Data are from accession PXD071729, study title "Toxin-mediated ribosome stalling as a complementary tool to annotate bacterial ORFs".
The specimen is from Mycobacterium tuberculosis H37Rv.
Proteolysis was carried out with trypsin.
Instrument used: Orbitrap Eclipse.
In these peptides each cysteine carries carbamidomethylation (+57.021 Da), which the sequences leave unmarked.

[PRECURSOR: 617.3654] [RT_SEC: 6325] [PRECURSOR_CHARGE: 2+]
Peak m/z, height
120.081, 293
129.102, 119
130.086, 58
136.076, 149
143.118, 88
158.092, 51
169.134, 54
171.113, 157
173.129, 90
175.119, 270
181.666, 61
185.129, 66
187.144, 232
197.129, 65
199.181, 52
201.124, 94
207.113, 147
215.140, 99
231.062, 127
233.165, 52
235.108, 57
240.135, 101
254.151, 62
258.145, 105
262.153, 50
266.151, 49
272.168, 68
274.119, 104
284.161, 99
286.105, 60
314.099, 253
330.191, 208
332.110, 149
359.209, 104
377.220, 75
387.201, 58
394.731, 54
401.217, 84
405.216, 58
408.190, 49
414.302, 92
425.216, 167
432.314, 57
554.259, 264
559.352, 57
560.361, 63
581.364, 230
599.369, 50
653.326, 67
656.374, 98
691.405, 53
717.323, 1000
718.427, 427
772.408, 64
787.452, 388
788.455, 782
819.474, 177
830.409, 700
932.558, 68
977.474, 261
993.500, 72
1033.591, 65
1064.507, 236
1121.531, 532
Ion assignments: 175.12 [y1 +R], 718.43 [y6], 819.47 [y7 +T], 932.56 [y8 +L], 201.12 [b2 +LS], 158.09 [y1-NH3], 284.16 [b3-H2O], 173.13 [a2], 136.08 [immonium Y]
Top candidate: LSTLTPYLVAR [90%]
Mods: none; Chemical formula: C57H96N14O16; Precursor mass error: +2.7 ppm; Backbone bonds with an ion: 5 of 10; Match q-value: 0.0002; Observed mass: 1232.716 Da